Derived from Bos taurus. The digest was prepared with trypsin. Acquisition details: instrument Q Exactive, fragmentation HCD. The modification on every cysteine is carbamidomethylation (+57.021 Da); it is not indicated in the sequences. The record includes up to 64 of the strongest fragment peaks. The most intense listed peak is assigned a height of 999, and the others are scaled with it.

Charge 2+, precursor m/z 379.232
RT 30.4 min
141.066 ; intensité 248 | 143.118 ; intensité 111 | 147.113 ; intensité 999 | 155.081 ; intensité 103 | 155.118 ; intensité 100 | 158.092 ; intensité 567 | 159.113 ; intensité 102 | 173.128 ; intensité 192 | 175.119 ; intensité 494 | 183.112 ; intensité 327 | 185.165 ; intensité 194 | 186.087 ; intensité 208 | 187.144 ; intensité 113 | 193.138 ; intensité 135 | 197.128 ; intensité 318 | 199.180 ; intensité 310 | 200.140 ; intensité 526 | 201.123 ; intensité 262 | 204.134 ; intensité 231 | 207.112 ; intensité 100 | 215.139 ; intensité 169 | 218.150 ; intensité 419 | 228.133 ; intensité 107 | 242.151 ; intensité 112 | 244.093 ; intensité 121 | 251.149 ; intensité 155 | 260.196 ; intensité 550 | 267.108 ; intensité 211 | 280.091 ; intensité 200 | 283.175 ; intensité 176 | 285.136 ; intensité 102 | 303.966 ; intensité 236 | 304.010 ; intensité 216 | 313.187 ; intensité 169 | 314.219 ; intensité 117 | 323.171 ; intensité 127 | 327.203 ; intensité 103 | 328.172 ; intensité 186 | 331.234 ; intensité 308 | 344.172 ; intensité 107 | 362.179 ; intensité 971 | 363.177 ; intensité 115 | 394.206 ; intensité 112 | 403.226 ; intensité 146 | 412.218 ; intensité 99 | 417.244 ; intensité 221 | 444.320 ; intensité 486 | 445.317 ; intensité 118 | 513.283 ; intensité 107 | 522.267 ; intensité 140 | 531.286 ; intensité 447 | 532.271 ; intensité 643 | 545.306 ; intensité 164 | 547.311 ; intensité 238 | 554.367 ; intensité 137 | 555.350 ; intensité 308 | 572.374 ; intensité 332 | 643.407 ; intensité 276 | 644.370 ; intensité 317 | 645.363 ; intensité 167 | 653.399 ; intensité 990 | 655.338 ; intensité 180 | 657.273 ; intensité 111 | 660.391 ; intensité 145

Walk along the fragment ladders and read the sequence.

Precursor m/z 379.232 at 2+ works out to 756.449 Da neutral mass.

Reading the y ions from the C-terminus, with water plus a proton (19.018) as the start:
y1 147.113: +128.095 = K
y2 260.196: +113.083 = L/I
y3 331.234: +71.038 = A
y4 444.320: +113.086 = L/I
y5 572.374: +128.054 = Q
y6 643.407: +71.033 = A
MH+ - last y ion: 114.05 = N

Match: NAQLALK, calculated mass 756.449 Da. Caveat: nothing in these steps tells L from I.

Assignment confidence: 99%
Marked peaks: [(147.113, "y1"), (158.092, "a2"), (186.087, "b2"), (260.196, "y2"), (313.187, "internal AQL"), (331.234, "y3"), (444.320, "y4"), (555.350, "y5-NH3"), (572.374, "y5"), (643.407, "y6")]